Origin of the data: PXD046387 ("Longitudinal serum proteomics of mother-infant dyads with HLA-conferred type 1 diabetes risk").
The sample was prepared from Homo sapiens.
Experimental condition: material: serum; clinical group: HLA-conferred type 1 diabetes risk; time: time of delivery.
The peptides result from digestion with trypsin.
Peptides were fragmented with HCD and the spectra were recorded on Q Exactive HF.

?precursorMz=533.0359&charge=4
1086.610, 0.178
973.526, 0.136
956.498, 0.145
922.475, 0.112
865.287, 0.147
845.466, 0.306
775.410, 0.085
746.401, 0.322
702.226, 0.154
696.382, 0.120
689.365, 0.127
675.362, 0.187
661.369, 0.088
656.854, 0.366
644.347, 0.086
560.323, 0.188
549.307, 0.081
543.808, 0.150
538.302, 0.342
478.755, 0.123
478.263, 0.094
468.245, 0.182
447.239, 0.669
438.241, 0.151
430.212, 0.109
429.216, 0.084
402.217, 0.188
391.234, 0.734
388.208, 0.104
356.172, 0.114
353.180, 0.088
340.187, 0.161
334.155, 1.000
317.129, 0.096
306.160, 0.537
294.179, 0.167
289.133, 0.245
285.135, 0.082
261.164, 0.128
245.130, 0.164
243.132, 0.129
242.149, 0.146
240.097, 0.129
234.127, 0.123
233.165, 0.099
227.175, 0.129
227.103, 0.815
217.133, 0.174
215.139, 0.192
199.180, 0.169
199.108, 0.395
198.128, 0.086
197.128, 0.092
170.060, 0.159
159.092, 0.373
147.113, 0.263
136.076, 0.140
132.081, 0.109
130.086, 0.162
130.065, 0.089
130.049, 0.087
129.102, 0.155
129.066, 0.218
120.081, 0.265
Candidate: WFLLEQPEIQVAHFPFK
Confidence: near certain, 99%
Chemical formula: C106H149N23O24
Monoisotopic mass: 2128.1146 Da
Precursor mass error: -0.0 ppm
Explained intensity: 75%
Bond coverage: 14 of 16
Protein: Alpha-2-antiplasmin (SERPINF2, P08697)
Species: Homo sapiens
Measured neutral mass: 2128.114 Da
Stretches of unproven order: W1-F2, P7-E8
Annotated peaks:
334.155,b2+
227.103,PE internal
391.234,y3+
447.239,b3+
306.160,a2+
199.108,PE-CO internal
159.092,immonium W
656.854,y11++
538.302,y4+
746.401,y6+
845.466,y7+
120.081,immonium F
147.113,y1+
215.139,LE-CO internal
560.323,b4+
675.362,y5+
468.245,LEQP internal
1086.610,y9+
217.133,FP-CO internal
199.180,LL-CO internal
294.179,y2+
245.130,FP internal
130.086,y1-NH3+
340.187,PEI internal
129.102,y1-H2O+
438.241,y11+++
543.808,y9++
242.149,IQ internal
956.498,y8-NH3+
973.526,y8+
243.132,LE internal
227.175,LL internal
689.365,b5+
478.755,y8-NH3++
356.172,AHF internal
661.369,a5+
285.135,HF internal